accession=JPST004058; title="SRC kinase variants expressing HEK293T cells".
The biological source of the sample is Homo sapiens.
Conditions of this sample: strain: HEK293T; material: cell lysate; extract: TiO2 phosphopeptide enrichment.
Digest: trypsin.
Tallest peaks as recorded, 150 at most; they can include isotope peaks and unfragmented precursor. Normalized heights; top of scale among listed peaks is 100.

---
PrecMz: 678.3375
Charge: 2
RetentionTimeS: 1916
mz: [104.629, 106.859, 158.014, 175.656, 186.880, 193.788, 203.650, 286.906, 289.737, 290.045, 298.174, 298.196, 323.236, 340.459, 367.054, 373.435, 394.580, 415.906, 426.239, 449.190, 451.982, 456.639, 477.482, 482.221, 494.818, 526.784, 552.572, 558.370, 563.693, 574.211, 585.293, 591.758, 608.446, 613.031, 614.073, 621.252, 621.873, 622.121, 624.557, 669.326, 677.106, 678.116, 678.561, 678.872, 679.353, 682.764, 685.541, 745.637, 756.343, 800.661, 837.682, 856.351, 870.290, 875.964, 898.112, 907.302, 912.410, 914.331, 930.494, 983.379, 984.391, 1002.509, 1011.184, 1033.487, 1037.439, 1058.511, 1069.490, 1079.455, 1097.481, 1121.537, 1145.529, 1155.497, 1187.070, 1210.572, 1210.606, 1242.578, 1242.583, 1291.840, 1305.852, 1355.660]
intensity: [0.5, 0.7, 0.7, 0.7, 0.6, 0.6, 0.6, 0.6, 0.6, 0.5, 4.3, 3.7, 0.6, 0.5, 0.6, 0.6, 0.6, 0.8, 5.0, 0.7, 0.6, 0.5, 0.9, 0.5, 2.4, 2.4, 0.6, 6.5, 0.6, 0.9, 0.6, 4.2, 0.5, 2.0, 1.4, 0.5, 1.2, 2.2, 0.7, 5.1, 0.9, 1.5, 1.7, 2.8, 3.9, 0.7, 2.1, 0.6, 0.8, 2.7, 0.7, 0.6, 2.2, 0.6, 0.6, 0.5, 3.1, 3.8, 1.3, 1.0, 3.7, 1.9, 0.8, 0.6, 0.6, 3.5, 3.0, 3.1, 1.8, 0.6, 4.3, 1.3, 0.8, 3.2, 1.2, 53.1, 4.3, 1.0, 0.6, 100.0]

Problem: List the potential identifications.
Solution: LPSGAY(ph)EGGALIK
Est. probability: 0.99

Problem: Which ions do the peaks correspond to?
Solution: 298.174 b3 | 426.239 b5 | 558.370 y6 | 669.326 precursor-18^2 | 912.410 y8-18 | 983.379 b10 | 1058.511 y10 | 1145.529 y11 | 1242.578 y12 | 1355.660 precursor

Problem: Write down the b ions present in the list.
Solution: b3, b5 and b10.

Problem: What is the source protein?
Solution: Chromodomain-helicase-DNA-binding protein 3 (CHD3, Q12873), residues 1045 to 1057.